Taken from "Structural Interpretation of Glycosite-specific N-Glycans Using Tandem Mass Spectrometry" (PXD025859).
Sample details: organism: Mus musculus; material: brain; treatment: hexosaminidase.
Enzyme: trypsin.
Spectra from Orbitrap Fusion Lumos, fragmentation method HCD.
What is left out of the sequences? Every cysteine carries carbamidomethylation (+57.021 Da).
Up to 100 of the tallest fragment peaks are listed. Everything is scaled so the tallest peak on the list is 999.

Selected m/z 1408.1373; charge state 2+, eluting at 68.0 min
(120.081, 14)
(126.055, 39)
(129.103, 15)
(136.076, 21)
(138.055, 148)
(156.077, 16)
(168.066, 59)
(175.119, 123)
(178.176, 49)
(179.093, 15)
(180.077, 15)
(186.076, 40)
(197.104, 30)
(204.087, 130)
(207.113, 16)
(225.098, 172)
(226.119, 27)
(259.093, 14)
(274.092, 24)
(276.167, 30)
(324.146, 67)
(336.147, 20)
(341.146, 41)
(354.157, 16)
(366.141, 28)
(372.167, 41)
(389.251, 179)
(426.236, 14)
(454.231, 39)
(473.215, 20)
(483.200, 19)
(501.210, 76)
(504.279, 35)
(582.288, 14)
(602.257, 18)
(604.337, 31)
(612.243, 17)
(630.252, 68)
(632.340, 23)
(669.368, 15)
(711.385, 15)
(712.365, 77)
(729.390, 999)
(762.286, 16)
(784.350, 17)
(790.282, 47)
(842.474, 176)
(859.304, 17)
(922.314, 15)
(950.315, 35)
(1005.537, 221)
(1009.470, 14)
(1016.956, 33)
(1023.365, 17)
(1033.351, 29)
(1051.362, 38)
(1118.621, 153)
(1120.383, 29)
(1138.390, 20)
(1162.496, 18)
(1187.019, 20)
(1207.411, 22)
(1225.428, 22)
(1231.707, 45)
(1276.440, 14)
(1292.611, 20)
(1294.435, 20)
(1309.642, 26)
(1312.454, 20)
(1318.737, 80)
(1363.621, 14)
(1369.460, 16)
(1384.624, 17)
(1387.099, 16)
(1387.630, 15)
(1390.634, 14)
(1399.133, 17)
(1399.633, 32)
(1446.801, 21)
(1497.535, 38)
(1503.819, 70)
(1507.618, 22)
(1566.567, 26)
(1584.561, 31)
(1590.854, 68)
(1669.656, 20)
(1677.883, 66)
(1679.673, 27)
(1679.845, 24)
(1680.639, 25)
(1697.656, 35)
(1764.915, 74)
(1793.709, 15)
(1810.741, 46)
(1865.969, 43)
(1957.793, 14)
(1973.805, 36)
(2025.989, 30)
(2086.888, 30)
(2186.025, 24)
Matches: {"HSFEECCTSSSGQSIIYIPQDITR": "99%"}
Modifications: only the fixed ones
Elemental formula: C118H183N33O43S2
Bond coverage: 22 of 23
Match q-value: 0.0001
From protein: Inositol polyphosphate-4-phosphatase type I A (Inpp4a, Q9EPW0)
Protein positions: 388-411
Taxon: Mus musculus
Observed mass: 2814.260 Da
Marked peaks: y1 (175.119); y2 (276.167); y3 (389.251); y4 (504.279); y5 (632.340); y6 (729.390); y7 (842.474); y8 (1005.537); y9 (1118.621); y10 (1231.707); y11 (1318.737); y12 (1446.801); y13 (1503.819); y14 (1590.854); y15 (1677.883); y16 (1764.915); y17 (1865.969); y18 (2025.989); y19 (2186.025); b2 (225.098); b3 (372.167); b4 (501.210); b5 (630.252); b6 (790.282); b7 (950.315); b8 (1051.362); b9 (1138.390); b10 (1225.428); b11 (1312.454); b13 (1497.535); b14 (1584.561); b15 (1697.656); b16 (1810.741); b17 (1973.805); b18 (2086.888); y6-H2O (711.385); y6-NH3 (712.365); b3-H2O (354.157); b4-H2O (483.200); b5-H2O (612.243); b8-H2O (1033.351); b9-H2O (1120.383); b10-H2O (1207.411); b14-H2O (1566.567); b15-NH3 (1680.639); b16-NH3 (1793.709); a2 (197.104); a4 (473.215); a5 (602.257); a6 (762.286); a7 (922.314); a8 (1023.365); a15 (1669.656); parent-H2O²⁺ (1399.133); parent-NH3²⁺ (1399.633); int. PQ (226.119); int. EE (259.093); int. PQD (341.146); int. IPQD (454.231); imm(F) (120.081); imm(Y) (136.076)